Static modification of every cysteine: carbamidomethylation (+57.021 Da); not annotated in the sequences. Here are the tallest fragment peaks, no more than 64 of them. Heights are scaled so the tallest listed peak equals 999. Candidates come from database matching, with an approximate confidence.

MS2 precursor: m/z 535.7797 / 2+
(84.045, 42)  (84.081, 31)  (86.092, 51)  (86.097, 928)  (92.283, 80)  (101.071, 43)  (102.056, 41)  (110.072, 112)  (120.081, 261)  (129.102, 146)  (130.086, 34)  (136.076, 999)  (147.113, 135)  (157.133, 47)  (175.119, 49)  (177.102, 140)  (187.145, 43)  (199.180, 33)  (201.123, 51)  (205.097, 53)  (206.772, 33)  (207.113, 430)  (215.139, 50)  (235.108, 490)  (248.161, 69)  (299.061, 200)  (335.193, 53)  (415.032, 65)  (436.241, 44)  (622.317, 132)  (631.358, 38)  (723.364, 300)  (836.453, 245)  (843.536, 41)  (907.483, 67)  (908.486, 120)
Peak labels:
mz,ion
147.113,y1
248.161,y2
335.193,y3
436.241,y4
622.317,y5
723.364,y6
836.453,y7
907.483,y8
235.108,b2
129.102,y1-H2O
130.086,y1-NH3
207.113,a2
187.145,internal IT-CO
215.139,internal IT
84.081,immonium K-NH3
86.097,immonium L/I
136.076,immonium Y
Top hit: YAITWTSTK
How sure: high
Monoisotopic mass: 1069.5444 Da
Bond coverage: 8 of 8

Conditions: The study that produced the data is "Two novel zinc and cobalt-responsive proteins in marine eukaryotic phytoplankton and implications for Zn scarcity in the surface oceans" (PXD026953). Log-phase biomass pooled from duplicate cultures; SDS/HEPES lysis, DTT/iodoacetamide, magnetic bead (SP3-like) cleanup, overnight trypsin digestion; reverse-phase LC-MS/MS on a Q Exactive, technical triplicate injections, spectral counting. Sample conditions: organism: Thalassiosira pseudonana; strain: CCMP1335; material: whole cells; treatment: zinc added (no cobalt); time: log phase; medium: EDTA-buffered trace metal seawater medium. Protease for the digest: trypsin. Instrument used: Q Exactive.